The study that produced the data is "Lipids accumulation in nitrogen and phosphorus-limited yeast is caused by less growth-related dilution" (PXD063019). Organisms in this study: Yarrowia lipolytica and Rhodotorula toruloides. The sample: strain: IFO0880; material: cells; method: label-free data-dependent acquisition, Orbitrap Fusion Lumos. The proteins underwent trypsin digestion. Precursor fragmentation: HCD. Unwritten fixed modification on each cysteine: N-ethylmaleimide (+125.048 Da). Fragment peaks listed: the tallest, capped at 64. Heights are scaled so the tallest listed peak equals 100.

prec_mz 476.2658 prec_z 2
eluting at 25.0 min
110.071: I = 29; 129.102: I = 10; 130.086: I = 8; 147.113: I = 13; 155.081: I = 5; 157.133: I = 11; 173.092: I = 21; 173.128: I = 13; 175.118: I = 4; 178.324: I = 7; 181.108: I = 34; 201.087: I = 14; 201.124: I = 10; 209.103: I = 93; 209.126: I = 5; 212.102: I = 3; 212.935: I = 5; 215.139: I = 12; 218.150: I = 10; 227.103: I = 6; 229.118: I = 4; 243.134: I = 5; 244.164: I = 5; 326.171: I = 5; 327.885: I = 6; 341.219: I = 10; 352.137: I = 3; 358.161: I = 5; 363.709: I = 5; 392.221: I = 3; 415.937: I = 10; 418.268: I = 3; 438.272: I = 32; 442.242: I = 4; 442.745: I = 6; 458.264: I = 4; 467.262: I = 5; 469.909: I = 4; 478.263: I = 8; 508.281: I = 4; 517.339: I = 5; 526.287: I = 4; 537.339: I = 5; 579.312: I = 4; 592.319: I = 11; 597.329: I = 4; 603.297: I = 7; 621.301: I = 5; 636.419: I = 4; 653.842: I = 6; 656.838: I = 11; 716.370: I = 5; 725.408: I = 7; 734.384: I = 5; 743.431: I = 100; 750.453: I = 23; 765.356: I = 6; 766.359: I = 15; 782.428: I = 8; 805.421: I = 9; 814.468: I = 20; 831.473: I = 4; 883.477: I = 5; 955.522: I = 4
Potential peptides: {"HAPEVSLAK": 0.99}
Mods: none
Formula: C42H70N12O13
Monoisotopic mass: 950.5185 Da
Precursor error: -1.6 ppm
Matched intensity: 54%
Measured neutral mass: 950.517 Da
Specificity: one end was not made by the enzyme
Interpreted peaks: {"110.071": "H immonium", "129.102": "y1-18", "130.086": "y1-17", "147.113": "y1", "181.108": "a2", "201.124": "y2-17", "209.103": "b2", "218.150": "y2", "227.103": "int(PE)", "229.118": "int(EV)", "326.171": "int(PEV)", "363.709": "y7-17(2+)", "418.268": "y4", "467.262": "precursor-18(2+)", "517.339": "y5", "526.287": "int(PEVSL)", "597.329": "int(PEVSLA)", "621.301": "b6", "716.370": "b7-18", "734.384": "b7", "743.431": "y7", "805.421": "b8", "814.468": "y8"}